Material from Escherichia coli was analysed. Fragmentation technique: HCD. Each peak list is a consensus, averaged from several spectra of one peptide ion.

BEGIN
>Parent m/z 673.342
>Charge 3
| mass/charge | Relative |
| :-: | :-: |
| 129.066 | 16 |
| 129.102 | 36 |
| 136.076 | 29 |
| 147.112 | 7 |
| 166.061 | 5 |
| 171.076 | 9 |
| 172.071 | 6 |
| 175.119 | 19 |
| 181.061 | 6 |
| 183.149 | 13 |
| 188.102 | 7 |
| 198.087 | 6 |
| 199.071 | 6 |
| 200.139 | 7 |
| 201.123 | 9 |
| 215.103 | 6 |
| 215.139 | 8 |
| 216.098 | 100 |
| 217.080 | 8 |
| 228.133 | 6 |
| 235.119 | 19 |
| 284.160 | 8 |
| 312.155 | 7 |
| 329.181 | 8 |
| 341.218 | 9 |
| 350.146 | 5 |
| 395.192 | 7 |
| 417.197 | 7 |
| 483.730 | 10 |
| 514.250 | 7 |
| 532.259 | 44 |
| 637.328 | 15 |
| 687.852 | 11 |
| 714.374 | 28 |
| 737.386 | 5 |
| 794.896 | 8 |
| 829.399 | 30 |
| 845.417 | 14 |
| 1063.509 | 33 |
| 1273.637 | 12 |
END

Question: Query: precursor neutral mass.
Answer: By the relation M = (m/z − 1.00728) × 3, M is 2017.004 Da.

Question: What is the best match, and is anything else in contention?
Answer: TNITDVTPIPHN[+0.9840]GC[+57.0215]RPPK
How sure: high, 99%

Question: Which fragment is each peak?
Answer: 129.102 (y1-18) | 147.112 (y1) | 188.102 (a2) | 198.087 (b2-18) | 199.071 (b2-17) | 200.139 (int NI-28) | 201.123 (int VT) | 215.103 (int DV) | 215.139 (int IT) | 216.098 (b2) | 217.080 (int TD) | 228.133 (int NI) | 235.119 (int PH) | 312.155 (b3-17) | 329.181 (b3) | 341.218 (y3) | 350.146 (int PHN[+0.9840]) | 417.197 (int TDVT) | 483.730 (y8^2) | 532.259 (y9^2) | 637.328 (y11^2) | 687.852 (y12^2) | 714.374 (y6) | 737.386 (y13^2) | 794.896 (y14^2) | 829.399 (y7) | 845.417 (y15^2) | 1063.509 (y9) | 1273.637 (y11)

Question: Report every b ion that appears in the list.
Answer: b2 and b3.

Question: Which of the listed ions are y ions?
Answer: y1, y3, y6, y7, y8, y9, y11, y12, y13, y14 and y15.